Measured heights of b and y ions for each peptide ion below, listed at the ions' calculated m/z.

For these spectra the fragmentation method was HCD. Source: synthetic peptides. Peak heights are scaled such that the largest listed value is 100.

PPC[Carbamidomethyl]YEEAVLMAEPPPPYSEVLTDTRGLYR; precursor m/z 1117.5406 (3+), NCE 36
175.119 47 y1
195.113 20 b2
355.143 21 b3
383.222 38 y6++
508.288 16 y4
518.207 15 b4
597.336 9 y10++
647.249 31 b5
765.437 52 y6
776.292 21 b6
835.431 14 y14++
847.329 44 b7
880.464 15 y7
883.957 44 y15++
932.484 51 y16++
946.398 70 b8
981.010 100 y17++
981.511 100 y8
1059.482 39 b9
1146.570 20 y20++
1322.706 9 y11
1352.686 10 y24++

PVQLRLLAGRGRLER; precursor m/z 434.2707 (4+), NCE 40
175.119 100 y1
197.128 26 b2
209.126 1 y3++
287.177 1 y4++
297.690 5 b5++
304.162 4 y2
305.514 1 y8+++
315.688 6 y5++
325.187 4 b3
343.209 1 y9+++
354.232 1 b6++
380.904 2 y10+++
393.738 1 y6++
417.246 9 y3
422.249 3 y7++
432.937 1 y11+++
438.271 1 b4
439.946 1 b12+++
446.292 2 b8++
457.768 4 y8++
470.632 6 y12+++
474.803 1 b9++
477.640 1 b13+++
513.318 29 y13+++
514.310 5 y9++
520.655 4 b14+++
546.341 39 y14+++
552.854 3 b10++
570.852 5 y10++
573.347 2 y4
581.364 1 b11++
594.372 2 b5
630.368 2 y5
659.415 1 b12++
707.456 1 b6

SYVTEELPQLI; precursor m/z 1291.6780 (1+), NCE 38
132.102 13 y1
245.186 7 y2
251.103 100 b2
350.171 30 b3
373.245 7 y3
451.219 20 b4
470.297 25 y4
580.261 8 b5
709.304 5 b6

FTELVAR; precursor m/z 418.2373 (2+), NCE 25
175.119 6 y1
246.156 13 y2
249.123 24 b2
294.179 1 y5++
344.703 4 y6++
345.224 20 y3
378.166 4 b3
458.309 36 y4
491.250 1 b4
587.351 100 y5
590.318 1 b5
688.399 43 y6

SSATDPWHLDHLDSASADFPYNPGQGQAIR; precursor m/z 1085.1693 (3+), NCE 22
175.119 7 y1
359.240 4 y3
413.730 3 y8++
462.183 5 b5
470.752 1 y9++
487.299 2 y4
544.320 9 y5
600.810 33 y11++
674.344 16 y12++
680.818 3 b12++
729.400 3 y7
738.331 7 b13++
781.847 4 b14++
817.366 11 b15++
826.453 56 y8
846.410 2 y16++
860.882 11 b16++
882.374 3 b8
896.400 14 b17++
940.496 19 y9
953.914 60 b18++
1027.448 100 b19++
1072.511 3 y20++
1103.559 7 y10
1110.485 2 b10
1157.506 11 b21++
1186.567 3 y22++
1200.612 70 y11
1214.527 39 b22++
1247.544 3 b11
1347.680 13 y12
1355.594 5 b25++
1396.662 8 y25++
1448.134 2 b27++
1462.707 8 y13
1533.745 3 y14
1540.218 2 y28++
1620.776 4 y15
1633.724 2 b15
1778.846 2 y17

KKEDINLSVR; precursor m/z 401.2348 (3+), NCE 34
129.102 11 b2++
175.119 29 y1
181.113 1 y3++
237.655 2 y4++
251.137 7 b4++
257.197 3 b2
274.187 23 y2
307.679 1 b5++
361.219 100 y3
364.701 1 b6++
386.240 2 b3
474.303 51 y4
501.267 19 b4
537.301 2 y9++
588.346 24 y5
614.351 7 b5
701.430 1 y6
728.394 6 b6
816.457 1 y7

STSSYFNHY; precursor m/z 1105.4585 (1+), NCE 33
189.087 5 b2
276.119 2 b3
319.140 100 y2
363.151 6 b4
433.183 44 y3
526.214 7 b5
580.251 28 y4
673.283 3 b6
743.315 10 y5
787.326 4 b7
830.347 10 y6
917.379 10 y7
924.385 27 b8
1018.427 3 y8

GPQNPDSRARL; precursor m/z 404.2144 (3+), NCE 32
132.102 1 y1
155.081 12 b2
258.174 1 y4++
283.140 3 b3
288.203 1 y2
301.690 100 y5++
359.204 2 y6++
359.240 4 y3
397.183 3 b4
407.730 29 y7++
464.752 44 y8++
528.781 61 y9++
540.271 4 b10++
577.307 1 y10++
602.373 2 y5
609.263 1 b6
814.453 2 y7